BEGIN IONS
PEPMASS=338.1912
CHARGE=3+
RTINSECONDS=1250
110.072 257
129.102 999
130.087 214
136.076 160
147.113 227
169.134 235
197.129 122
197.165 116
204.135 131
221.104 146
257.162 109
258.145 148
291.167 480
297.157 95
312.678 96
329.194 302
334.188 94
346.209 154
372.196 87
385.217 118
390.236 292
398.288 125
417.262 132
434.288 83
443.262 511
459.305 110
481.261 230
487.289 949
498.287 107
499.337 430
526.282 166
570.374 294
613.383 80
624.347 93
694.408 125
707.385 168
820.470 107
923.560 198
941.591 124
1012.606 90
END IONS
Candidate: KIM(+15.99)HPVSGK
P(correct): 0.99
PTMs: oxidation on M3
Formula: C44H77N13O12S
Theoretical neutral mass: 1011.5535 Da
Mass error: -1.7 ppm
Explained intensity: 51%
Bonds covered: 6 of 8
Protein match: ADP-ribose pyrophosphatase, mitochondrial (NUDT9, Q9BW91)
Position in protein: 186-194
Protein's organism: Homo sapiens
Fragment assignments:
mz,ion
147.113,y1
204.135,y2
291.167,y3
390.236,y4
487.289,y5
624.347,y6
312.678,y6++
526.282,b4
129.102,y1-H2O
130.087,y1-NH3
707.385,y7-CH4SO
820.470,y8-CH4SO
372.196,b3-NH3
498.287,a4
334.188,internal HPV
110.072,imm H
Apparently also in the isolation window: ATRLKPAQK, 3+, precursor 338.21. Ions: b3 329.194, y3 346.209, y4 443.262, b5 570.374, y8 941.591

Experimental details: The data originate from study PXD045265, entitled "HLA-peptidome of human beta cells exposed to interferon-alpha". This sample is of Homo sapiens origin. Immunopeptidomics of the human ECN90 beta-cell line, resting or exposed to interferon-alpha, to see how the cytokine changes the HLA class I peptide repertoire. Only interferon-alpha-treated runs are present in this subset, with biological replicates split into odd and even HPLC fractions. Conditions of this sample: strain: ECN90 beta-cell line; material: pancreatic beta cells; treatment: interferon-alpha; fraction: odd HPLC fractions pool. A protease was not used on the sample before the peptides were measured. Acquired on Q Exactive HF.